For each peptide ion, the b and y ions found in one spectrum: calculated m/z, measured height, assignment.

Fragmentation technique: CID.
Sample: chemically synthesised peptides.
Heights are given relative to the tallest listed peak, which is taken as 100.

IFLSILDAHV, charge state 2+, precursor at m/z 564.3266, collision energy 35
[255.145,3%] y_2+
[261.160,40%] b_2+
[326.182,7%] y_3+
[374.244,15%] b_3+
[434.250,8%] y_8++
[441.209,34%] y_4+
[461.276,12%] b_4+
[505.787,62%] b_9++
[507.785,8%] y_9++
[554.293,58%] y_5+
[574.360,7%] b_5+
[667.377,19%] y_6+
[687.444,14%] b_6+
[754.409,58%] y_7+
[802.471,5%] b_7+
[867.493,100%] y_8+
[873.508,2%] b_8+
[1010.567,3%] b_9+
[1014.562,5%] y_9+

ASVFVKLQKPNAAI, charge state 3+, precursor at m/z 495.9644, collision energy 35
[159.076,5%] b_2+
[258.145,3%] b_3+
[405.213,3%] b_4+
[427.758,1%] y_8++
[437.263,3%] b_8++
[504.282,2%] b_5+
[541.340,32%] y_10++
[549.837,2%] b_10++
[606.859,2%] b_11++
[613.367,1%] y_6+
[614.874,100%] y_11++
[642.377,5%] b_12++
[664.408,66%] y_12++
[677.896,35%] b_13++
[707.924,12%] y_13++
[873.519,4%] b_8+

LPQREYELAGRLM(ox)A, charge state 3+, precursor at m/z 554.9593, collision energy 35
[211.144,1%] b_2+
[237.090,2%] y_2+
[312.677,1%] b_5++
[317.671,6%] y_6++
[339.203,1%] b_3+
[350.174,3%] y_3+
[374.213,12%] y_7++
[394.208,10%] b_6++
[438.734,2%] y_8++
[458.730,100%] b_7++
[495.304,13%] b_4+
[506.276,9%] y_4+
[515.272,44%] b_8++
[520.266,7%] y_9++
[563.297,82%] y_5+
[579.301,1%] b_10++
[624.346,4%] b_5+
[634.334,79%] y_6+
[657.352,12%] b_11++
[662.838,6%] y_11++
[713.894,13%] b_12++
[726.867,29%] y_12++
[747.418,30%] y_7+
[775.393,38%] y_13++
[787.410,17%] b_6+
[876.461,6%] y_8+
[916.452,24%] b_7+
[1029.536,4%] b_8+

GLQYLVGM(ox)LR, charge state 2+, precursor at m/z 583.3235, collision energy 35
[175.119,3%] y_1+
[288.203,16%] y_2+
[299.171,11%] b_3+
[352.710,1%] y_6++
[434.241,3%] y_7++
[435.238,24%] y_3+
[462.235,12%] b_4+
[492.260,100%] y_4+
[498.271,25%] y_8++
[554.813,60%] y_9++
[575.319,48%] b_5+
[591.328,52%] y_5+
[674.387,78%] b_6+
[704.412,21%] y_6+
[731.409,18%] b_7+
[867.476,30%] y_7+
[878.444,18%] b_8+
[991.528,15%] b_9+
[995.534,2%] y_8+